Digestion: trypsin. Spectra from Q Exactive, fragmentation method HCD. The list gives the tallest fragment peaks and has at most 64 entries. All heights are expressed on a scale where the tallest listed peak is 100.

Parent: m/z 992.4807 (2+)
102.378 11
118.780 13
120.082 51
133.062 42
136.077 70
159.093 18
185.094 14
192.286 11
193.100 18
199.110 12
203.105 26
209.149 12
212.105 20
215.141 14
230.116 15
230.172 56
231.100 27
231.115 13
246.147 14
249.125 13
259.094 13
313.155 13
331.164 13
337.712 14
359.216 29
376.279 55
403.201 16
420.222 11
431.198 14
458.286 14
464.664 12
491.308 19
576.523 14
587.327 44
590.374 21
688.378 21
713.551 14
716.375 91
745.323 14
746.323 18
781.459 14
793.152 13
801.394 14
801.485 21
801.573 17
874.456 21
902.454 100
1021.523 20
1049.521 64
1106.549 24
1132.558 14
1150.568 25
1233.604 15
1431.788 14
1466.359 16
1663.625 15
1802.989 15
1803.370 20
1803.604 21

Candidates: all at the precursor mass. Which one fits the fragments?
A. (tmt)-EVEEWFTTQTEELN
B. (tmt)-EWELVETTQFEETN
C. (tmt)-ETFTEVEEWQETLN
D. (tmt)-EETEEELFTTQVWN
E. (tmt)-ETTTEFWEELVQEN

A = (tmt)-EVEEWFTTQTEELN. Count of matched b and y ions: 9 for A, 2 for B, 3 for C, 2 for D and 2 for E.

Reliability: secure
Peak identities:
| m/z | ion |
|---|---|
| 133.062 | y1 |
| 246.147 | y2 |
| 359.216 | b1 |
| 458.286 | b2 |
| 587.327 | b3 |
| 716.375 | b4 |
| 902.454 | b5 |
| 1049.521 | b6 |
| 1150.568 | b7 |
| 1132.558 | b7-H2O |
| 1233.604 | b8-H2O |
| 688.378 | a4 |
| 874.456 | a5 |
| 1021.523 | a6 |
| 313.155 | internal-TTQ-H2O |
| 331.164 | internal-TTQ |
| 120.082 | F immonium |
| 159.093 | W immonium |
| 230.172 | whole tag |